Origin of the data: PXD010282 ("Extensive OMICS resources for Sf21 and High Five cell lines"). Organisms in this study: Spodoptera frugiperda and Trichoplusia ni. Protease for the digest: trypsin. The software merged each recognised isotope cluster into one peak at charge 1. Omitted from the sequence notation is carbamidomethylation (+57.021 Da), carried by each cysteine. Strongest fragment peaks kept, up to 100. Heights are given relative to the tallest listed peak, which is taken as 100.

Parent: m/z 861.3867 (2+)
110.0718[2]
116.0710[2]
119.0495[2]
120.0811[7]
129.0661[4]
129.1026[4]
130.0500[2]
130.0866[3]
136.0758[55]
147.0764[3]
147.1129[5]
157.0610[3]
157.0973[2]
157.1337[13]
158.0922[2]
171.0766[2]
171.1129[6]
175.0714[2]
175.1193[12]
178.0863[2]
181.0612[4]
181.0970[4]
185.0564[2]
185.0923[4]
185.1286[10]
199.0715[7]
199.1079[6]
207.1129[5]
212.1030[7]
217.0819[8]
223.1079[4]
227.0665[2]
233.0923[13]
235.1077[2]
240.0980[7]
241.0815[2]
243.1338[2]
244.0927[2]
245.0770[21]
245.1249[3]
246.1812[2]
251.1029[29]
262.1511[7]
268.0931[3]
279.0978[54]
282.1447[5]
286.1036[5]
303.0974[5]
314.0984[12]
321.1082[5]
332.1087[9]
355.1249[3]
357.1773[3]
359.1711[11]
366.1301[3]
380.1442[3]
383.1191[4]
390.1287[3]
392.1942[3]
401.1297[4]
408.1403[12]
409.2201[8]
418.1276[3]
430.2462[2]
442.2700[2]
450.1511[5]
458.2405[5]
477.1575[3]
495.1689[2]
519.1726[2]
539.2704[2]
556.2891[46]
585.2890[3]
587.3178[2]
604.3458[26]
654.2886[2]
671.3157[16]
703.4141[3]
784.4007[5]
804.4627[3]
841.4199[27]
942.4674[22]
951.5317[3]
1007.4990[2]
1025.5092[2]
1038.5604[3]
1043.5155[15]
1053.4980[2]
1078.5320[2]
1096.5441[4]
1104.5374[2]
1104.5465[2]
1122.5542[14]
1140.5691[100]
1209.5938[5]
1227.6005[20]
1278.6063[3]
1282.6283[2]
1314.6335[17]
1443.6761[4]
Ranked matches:
  YDESSPTTGIDFFSR (0.99)
Modifications: none | Intensity explained: 73% | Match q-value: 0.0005 | Order not shown by the fragments: Y1-D2
Peak identities: immonium F (120.0811); immonium Y (136.0758); SS-CO internal (147.0764); SS-H2O internal (157.0610); SP-CO internal (157.0973); y1-NH3 (158.0922); GI internal (171.1129); SS internal (175.0714); y1 (175.1193); PT-H2O internal (181.0970); SP internal (185.0923); ES-H2O internal (199.0715); PT internal (199.1079); FS-CO internal (207.1129); ES internal (217.0819); DE-H2O internal (227.0665); FS internal (235.1077); DE internal (245.0770); y2-NH3 (245.1249); a2 (251.1029); y2 (262.1511); b2 (279.0978); DES-H2O internal (314.0984); DES internal (332.1087); PTTG internal (357.1773); a3 (380.1442); b3-H2O (390.1287); y3-NH3 (392.1942); b3 (408.1403); y3 (409.2201); b4-H2O (477.1575); b4 (495.1689); y4 (556.2891); PTTGID internal (585.2890); y5-NH3 (654.2886); y5 (671.3157); y6 (784.4007); y7 (841.4199); y8 (942.4674); y9-H2O (1025.5092); y9 (1043.5155); y10-H2O (1122.5542); y10 (1140.5691); y11-H2O (1209.5938); y11 (1227.6005); y12 (1314.6335); y13 (1443.6761)